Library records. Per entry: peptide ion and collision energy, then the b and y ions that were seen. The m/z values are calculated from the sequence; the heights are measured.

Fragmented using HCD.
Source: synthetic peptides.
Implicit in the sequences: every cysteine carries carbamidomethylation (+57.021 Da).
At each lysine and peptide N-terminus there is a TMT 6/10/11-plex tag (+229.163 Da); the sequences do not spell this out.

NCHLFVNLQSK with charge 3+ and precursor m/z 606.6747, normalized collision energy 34
296.187	1	y3(2+)
321.155	79	b3(2+)
344.213	4	b1
376.276	19	y1
377.697	100	b4(2+)
451.231	65	b5(2+)
463.308	62	y2
500.765	22	b6(2+)
504.244	12	b2
557.787	41	b7(2+)
591.366	49	y3
614.329	15	b8(2+)
641.303	48	b3
678.358	2	b9(2+)
704.450	18	y4
754.387	15	b4
818.493	25	y5
901.455	6	b5
917.562	10	y6
1000.524	3	b6
1064.630	4	y7
1114.567	2	b7

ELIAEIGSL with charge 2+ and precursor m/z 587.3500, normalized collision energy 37
132.102	17	y1
219.134	19	y2
276.155	3	y3
359.213	11	b1
472.297	26	b2
585.381	39	b3
656.418	46	b4
785.461	100	b5
898.545	8	b6
955.566	8	b7

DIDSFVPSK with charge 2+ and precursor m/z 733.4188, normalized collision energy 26
345.197	12	b1
376.276	7	y1
458.281	11	b2
560.361	100	y3
573.308	74	b3
659.429	20	y4
660.340	8	b4
806.497	7	y5
807.409	23	b5
893.529	58	y6
906.477	73	b6
1008.556	13	y7
1090.562	4	b8
1121.640	9	y8

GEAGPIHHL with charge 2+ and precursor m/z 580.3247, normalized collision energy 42
269.161	100	y2
287.192	8	b1
406.220	8	y3
416.234	35	b2
487.271	32	b3
544.293	99	b4
641.346	47	b5
754.430	92	b6
891.489	17	b7

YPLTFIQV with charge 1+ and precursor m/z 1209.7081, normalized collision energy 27
246.145	3	y2
359.229	3	y3
393.234	77	b1
490.286	6	b2
506.297	4	y4
603.370	44	b3
704.418	51	b4
817.482	68	y7
851.486	79	b5
964.570	100	b6
1092.629	62	b7